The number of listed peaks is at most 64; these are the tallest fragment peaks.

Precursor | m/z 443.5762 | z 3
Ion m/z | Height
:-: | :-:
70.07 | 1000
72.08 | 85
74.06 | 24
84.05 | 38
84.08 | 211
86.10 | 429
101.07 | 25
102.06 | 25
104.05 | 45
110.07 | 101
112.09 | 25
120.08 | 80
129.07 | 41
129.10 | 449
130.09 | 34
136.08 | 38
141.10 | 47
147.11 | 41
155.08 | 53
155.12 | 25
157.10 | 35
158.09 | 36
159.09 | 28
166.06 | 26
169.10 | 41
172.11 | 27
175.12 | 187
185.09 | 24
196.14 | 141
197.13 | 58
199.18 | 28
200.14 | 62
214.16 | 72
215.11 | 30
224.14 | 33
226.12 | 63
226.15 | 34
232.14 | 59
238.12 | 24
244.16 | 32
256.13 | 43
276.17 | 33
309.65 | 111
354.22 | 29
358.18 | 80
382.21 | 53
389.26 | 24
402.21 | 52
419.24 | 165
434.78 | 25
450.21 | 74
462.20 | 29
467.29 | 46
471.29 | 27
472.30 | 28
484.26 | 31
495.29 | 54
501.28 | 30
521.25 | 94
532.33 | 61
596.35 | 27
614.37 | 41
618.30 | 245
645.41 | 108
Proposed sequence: FKIPGAPPASMGR
Chance of being right: 99%
Modifications: none; Molecular formula: C60H97N17O15S; Calculated mass: 1327.7071 Da; Explained intensity: 59%; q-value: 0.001; Source protein: Rab GDP dissociation inhibitor (GDI2, A0ABI7Y7N5); Residues: 56-68; Taxon: Felis catus; Precursor neutral mass: 1327.707 Da; Residues the ladder does not order: F1-K2, P4-A6, S10-M11
Interpreted peaks: 70.07 is immonium P, 86.10 is immonium L/I, 618.30 is y6, 84.08 is immonium K-NH3, 175.12 is y1, 309.65 is y6++, 521.25 is y5, 120.08 is immonium F, 358.18 is y7++, 450.21 is y4, 226.12 is internal-PGA, 232.14 is y2, 155.08 is internal-PG, 141.10 is internal-AP-CO, 104.05 is immonium M, 256.13 is internal-PAS, 614.37 is b6, 129.07 is internal-GA, 169.10 is internal-AP, 158.09 is y1-NH3, 276.17 is b2, 215.11 is y2-NH3, 596.35 is b6-H2O, 112.09 is immonium R-NH3, 101.07 is internal-GA-CO, 389.26 is b3, 238.12 is internal-PAS-H2O

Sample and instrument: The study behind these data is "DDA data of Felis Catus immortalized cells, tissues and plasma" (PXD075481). This one is from Felis catus. Sample details: material: brain tissue; health: healthy. Digestion was done with trypsin. Precursors were fragmented using HCD; instrument: Q Exactive HF.